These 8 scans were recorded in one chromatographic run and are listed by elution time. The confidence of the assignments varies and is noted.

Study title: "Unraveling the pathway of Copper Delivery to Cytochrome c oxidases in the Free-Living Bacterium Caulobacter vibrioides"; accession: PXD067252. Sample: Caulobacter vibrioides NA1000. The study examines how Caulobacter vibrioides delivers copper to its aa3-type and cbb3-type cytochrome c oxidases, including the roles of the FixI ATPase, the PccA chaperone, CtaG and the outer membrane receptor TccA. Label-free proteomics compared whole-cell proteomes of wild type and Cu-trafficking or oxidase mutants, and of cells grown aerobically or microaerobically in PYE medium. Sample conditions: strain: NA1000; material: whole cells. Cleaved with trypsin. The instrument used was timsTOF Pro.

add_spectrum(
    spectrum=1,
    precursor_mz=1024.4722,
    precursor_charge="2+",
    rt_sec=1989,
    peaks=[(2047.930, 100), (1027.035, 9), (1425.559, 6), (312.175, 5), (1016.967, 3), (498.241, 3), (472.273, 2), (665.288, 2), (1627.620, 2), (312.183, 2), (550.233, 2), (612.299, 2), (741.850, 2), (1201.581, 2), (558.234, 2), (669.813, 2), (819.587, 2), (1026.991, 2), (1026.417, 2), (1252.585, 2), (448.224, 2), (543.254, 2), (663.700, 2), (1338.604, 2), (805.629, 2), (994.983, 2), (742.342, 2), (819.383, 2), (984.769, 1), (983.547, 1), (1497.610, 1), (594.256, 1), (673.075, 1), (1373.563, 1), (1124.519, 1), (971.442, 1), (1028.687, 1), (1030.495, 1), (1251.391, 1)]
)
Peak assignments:
| m/z | ion |
|---|---|
| 312.175 | y2 |
| 550.233 | b5-18 |
| 594.256 | y5-17 |
| 669.813 | y11^2+ |
| 1201.581 | y10 |
| 1252.585 | b11 |
| 1338.604 | y11 |
| 2047.930 | parent |
Leading candidate: AAYFDAAHYIEQGPSDHR
Conf.: 0.60
Not ruled out: -

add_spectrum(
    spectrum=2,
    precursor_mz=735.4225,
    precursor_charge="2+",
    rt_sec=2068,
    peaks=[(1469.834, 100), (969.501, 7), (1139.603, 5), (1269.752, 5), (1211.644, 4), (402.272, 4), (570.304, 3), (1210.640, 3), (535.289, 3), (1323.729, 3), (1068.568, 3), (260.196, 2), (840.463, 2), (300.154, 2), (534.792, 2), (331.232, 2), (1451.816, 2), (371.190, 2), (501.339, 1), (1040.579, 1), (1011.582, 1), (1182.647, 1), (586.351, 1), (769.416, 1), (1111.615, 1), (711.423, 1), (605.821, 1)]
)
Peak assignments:
| m/z | ion |
|---|---|
| 260.196 | y2 |
| 300.154 | b3 |
| 331.232 | y3 |
| 371.190 | b4 |
| 402.272 | y4 |
| 501.339 | y5 |
| 534.792 | b10^2+ |
| 570.304 | b11^2+ |
| 605.821 | b12^2+ |
| 711.423 | b7 |
| 840.463 | b8 |
| 969.501 | b9 |
| 1011.582 | y9-17 |
| 1040.579 | a10 |
| 1068.568 | b10 |
| 1111.615 | a11 |
| 1139.603 | b11 |
| 1182.647 | a12 |
| 1210.640 | b12 |
| 1269.752 | y12 |
| 1323.729 | b13 |
| 1469.834 | parent |
Leading candidate: AEVAALREEVAALK
Conf.: 0.99
Not ruled out: -

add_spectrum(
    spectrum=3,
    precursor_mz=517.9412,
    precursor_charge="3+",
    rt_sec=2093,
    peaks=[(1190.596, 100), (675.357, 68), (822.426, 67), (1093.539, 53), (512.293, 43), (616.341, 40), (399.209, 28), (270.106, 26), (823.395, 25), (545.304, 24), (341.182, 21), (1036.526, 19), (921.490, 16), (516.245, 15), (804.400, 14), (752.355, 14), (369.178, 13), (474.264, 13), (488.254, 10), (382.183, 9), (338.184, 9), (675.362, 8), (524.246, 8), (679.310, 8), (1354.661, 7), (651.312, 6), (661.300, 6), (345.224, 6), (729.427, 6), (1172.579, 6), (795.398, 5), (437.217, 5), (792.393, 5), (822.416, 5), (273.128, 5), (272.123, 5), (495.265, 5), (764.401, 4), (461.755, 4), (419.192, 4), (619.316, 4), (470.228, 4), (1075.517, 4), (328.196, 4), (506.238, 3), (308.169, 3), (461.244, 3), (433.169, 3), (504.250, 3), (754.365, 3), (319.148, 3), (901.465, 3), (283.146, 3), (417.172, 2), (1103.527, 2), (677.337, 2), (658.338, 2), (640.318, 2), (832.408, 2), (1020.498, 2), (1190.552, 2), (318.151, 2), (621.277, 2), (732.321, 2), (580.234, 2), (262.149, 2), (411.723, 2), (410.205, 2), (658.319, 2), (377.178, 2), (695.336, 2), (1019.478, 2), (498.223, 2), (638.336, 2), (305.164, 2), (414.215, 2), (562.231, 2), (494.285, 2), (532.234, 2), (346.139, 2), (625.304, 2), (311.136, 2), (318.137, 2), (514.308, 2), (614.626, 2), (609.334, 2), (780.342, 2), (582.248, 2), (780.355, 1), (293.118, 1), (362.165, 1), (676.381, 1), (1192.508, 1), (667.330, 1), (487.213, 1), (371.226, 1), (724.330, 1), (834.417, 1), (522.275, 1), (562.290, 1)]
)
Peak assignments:
| m/z | ion |
|---|---|
| 308.169 | b3 |
| 328.196 | y3-17 |
| 345.224 | y3 |
| 437.217 | b4 |
| 474.264 | y4 |
| 506.238 | b5-18 |
| 524.246 | b5 |
| 545.304 | y5 |
| 616.341 | y6 |
| 619.316 | b6-18 |
| 729.427 | y7 |
| 752.355 | b7 |
| 795.398 | a8 |
| 823.395 | b8 |
Leading candidate: AHVESIDAIAAEAVR
Conf.: 0.99
Not ruled out: -

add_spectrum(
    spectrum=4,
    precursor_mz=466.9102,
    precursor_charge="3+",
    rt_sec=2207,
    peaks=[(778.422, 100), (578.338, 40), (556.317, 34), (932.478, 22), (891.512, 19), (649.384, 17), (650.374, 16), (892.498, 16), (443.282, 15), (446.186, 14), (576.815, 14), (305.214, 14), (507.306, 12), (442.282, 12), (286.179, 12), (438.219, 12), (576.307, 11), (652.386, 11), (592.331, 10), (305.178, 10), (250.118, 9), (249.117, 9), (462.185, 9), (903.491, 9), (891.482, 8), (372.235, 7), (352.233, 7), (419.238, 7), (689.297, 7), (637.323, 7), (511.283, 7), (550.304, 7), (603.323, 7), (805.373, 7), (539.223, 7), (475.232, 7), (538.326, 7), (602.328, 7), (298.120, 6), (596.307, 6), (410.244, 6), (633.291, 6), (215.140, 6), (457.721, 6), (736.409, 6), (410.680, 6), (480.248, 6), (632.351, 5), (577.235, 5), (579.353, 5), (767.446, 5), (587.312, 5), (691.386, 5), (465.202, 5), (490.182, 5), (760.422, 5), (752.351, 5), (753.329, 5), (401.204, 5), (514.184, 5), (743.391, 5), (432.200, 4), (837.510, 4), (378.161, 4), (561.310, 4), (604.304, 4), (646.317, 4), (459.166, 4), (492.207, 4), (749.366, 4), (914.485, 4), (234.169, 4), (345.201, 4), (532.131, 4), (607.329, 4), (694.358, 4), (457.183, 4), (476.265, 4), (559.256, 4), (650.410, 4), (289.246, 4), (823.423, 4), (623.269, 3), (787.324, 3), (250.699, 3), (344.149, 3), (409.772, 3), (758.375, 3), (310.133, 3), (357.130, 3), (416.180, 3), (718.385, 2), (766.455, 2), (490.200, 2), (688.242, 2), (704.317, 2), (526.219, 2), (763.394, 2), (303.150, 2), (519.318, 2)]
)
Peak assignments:
| m/z | ion |
|---|---|
| 507.306 | y4 |
| 561.310 | y5-17 |
| 578.338 | y5 |
| 604.304 | b12-17^2+ |
| 632.351 | y6-17 |
| 649.384 | y6 |
| 760.422 | y7-18 |
| 778.422 | y7 |
| 891.512 | y8 |
Leading candidate: TFAGMIEAAGFKR
Conf.: 0.90
Not ruled out: -

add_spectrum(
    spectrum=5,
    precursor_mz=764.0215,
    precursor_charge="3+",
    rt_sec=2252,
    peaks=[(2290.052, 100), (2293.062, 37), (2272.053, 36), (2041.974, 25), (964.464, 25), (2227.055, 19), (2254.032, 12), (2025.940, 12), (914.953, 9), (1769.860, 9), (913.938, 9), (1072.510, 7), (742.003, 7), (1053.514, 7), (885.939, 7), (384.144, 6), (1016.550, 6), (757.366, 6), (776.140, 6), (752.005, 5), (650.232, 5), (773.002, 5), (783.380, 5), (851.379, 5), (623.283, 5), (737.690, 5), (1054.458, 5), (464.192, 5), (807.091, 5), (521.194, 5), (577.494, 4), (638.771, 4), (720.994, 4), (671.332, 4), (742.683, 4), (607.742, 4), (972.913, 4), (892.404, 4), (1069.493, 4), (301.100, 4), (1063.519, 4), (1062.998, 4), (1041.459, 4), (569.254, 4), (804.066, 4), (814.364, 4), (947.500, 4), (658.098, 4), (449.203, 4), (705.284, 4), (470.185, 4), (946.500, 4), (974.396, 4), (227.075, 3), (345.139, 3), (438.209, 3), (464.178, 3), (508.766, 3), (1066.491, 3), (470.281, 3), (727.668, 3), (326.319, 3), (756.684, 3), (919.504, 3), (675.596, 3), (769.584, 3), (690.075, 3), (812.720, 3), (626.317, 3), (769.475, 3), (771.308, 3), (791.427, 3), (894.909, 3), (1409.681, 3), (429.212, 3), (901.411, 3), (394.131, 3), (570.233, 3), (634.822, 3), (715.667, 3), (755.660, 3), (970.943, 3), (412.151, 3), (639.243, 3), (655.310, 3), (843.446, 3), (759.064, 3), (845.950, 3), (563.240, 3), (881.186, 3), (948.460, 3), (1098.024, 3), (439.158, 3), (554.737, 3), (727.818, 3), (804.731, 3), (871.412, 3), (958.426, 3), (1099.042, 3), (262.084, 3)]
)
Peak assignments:
| m/z | ion |
|---|---|
| 464.178 | b4 |
| 521.194 | b5 |
| 626.317 | y11-17^2+ |
| 634.822 | y11^2+ |
| 791.427 | y7 |
| 913.938 | y17^2+ |
| 919.504 | y8 |
| 958.426 | b10-64 |
| 964.464 | y18^2+ |
| 1016.550 | y9 |
| 1062.998 | y20-18^2+ |
| 1063.519 | y20-17^2+ |
| 1769.860 | y16 |
| 2041.974 | y19 |
| 2290.052 | parent |
Leading candidate: M(+15.99)TNTGMLAGEHDPQEMIASLK
Conf.: 0.90
Not ruled out: -

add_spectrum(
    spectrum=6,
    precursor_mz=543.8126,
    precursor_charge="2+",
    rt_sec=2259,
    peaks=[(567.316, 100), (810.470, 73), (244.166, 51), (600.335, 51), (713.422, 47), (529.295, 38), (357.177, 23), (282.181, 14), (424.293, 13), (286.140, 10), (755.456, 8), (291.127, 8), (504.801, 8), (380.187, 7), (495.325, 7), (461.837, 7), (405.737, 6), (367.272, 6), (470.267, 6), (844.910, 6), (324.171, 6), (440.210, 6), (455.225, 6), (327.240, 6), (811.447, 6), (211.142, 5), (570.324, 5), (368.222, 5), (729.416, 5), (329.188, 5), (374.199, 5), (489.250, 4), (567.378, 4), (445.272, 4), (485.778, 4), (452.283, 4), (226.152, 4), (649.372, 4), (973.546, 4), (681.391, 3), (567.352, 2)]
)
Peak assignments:
| m/z | ion |
|---|---|
| 211.142 | internal PL |
| 244.166 | y2 |
| 282.181 | internal PLA |
| 286.140 | internal GLD |
| 357.177 | internal AGLD |
| 405.737 | y8^2+ |
| 452.283 | internal PLAGL |
| 529.295 | y5 |
| 567.316 | internal PLAGLD |
| 600.335 | y6 |
| 713.422 | y7 |
| 810.470 | y8 |
| 973.546 | y9 |
Leading candidate: LYPLAGLDPK
Conf.: 0.99
Not ruled out: -

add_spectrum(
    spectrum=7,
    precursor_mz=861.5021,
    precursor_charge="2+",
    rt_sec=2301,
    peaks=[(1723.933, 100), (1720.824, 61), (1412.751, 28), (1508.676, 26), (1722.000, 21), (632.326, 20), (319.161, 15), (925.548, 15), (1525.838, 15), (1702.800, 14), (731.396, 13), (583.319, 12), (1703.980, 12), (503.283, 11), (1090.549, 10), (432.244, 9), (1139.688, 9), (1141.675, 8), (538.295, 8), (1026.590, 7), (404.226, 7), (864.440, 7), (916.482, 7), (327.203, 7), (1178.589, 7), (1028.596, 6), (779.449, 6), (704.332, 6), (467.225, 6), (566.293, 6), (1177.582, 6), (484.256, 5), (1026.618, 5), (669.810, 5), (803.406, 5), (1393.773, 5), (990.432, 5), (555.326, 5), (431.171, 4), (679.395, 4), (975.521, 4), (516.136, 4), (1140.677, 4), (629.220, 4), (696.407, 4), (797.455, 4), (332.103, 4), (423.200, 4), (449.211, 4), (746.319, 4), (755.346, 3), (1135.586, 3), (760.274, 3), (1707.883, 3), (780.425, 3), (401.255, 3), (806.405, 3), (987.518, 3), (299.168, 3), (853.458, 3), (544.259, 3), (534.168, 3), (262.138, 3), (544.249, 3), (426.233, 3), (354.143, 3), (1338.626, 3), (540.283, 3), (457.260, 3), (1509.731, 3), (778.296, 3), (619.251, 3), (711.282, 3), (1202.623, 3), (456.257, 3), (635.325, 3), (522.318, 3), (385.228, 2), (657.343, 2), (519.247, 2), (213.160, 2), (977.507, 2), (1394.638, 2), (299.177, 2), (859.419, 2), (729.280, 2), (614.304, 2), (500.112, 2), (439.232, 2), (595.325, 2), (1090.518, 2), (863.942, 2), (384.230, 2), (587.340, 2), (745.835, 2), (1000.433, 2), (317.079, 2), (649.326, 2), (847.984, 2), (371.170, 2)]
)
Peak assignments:
| m/z | ion |
|---|---|
| 354.143 | b4-17 |
| 371.170 | b4 |
| 456.257 | a5 |
| 467.225 | b5-17 |
| 484.256 | b5 |
| 555.326 | a6 |
| 566.293 | b6-17 |
| 583.319 | b6 |
| 587.340 | y5 |
| 696.407 | b7 |
| 779.449 | b8-18 |
| 780.425 | b8-17 |
| 797.455 | b8 |
| 925.548 | y8 |
| 1026.590 | y9 |
| 1139.688 | y10 |
| 1722.000 | parent |
Leading candidate: QGQGLVITPQLQQAIK
Conf.: 0.90
Not ruled out: -
Apparently also in the isolation window: VINGC(+57.02)SDLMVEALGDK, charge 2, m/z 860.92; its peaks: b2 213.160, y3 319.161, b3 327.203, y4 432.244, y5 503.283, b5 544.259, y6 632.326, y7 731.396, b7 746.319, y9 975.521, y10 1090.549, y11 1177.582, y13 1394.638, y14 1508.676

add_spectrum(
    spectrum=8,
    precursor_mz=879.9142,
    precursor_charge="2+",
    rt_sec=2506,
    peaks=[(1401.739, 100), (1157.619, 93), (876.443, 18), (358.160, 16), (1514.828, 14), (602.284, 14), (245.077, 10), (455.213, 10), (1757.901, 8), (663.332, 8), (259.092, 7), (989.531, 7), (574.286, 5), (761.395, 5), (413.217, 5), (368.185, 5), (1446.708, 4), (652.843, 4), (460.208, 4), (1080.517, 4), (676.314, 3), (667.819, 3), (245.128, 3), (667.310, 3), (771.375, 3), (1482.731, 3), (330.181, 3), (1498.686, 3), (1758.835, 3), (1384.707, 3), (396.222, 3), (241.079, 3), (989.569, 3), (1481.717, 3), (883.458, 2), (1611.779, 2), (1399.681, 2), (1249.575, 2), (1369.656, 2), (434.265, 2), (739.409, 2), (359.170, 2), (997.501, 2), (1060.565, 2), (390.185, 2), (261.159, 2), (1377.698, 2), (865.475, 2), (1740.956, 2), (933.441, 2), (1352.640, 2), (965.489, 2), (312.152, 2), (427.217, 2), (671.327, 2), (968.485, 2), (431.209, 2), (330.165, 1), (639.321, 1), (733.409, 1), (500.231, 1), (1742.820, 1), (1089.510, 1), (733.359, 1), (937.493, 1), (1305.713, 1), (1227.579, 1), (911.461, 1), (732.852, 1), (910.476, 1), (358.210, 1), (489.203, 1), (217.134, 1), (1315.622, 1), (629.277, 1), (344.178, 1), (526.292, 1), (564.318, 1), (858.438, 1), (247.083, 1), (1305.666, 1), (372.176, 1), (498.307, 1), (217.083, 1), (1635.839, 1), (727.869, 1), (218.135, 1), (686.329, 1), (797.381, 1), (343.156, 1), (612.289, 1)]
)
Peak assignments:
| m/z | ion |
|---|---|
| 259.092 | y2-18 |
| 261.159 | b2 |
| 330.181 | b3-18 |
| 372.176 | y3-18 |
| 390.185 | y3 |
| 676.314 | b12-18^2+ |
| 732.852 | b13-18^2+ |
| 733.359 | b13-18^2+ 13C |
| 733.409 | a6 |
| 761.395 | b6 |
| 797.381 | b14-18^2+ |
| 937.493 | a8 |
| 965.489 | b8 |
| 1080.517 | b9 |
| 1369.656 | b12 |
| 1482.731 | b13 |
| 1498.686 | y13 |
| 1611.779 | b14 |
| 1758.835 | parent |
Leading candidate: FLSLYHGFDTSTLEE
Conf.: 0.90
Not ruled out: -
Apparently also in the isolation window: DELPFPAINVNDSVTK, charge 2, m/z 879.95; its peaks: b2 245.077, b3 358.160, y4 434.265, b4 455.213, b5 602.284, y6 663.332, y8 876.443, b8 883.458, y9 989.531, b9 997.501, y10 1060.565, y11 1157.619, y13 1401.739, y14 1514.828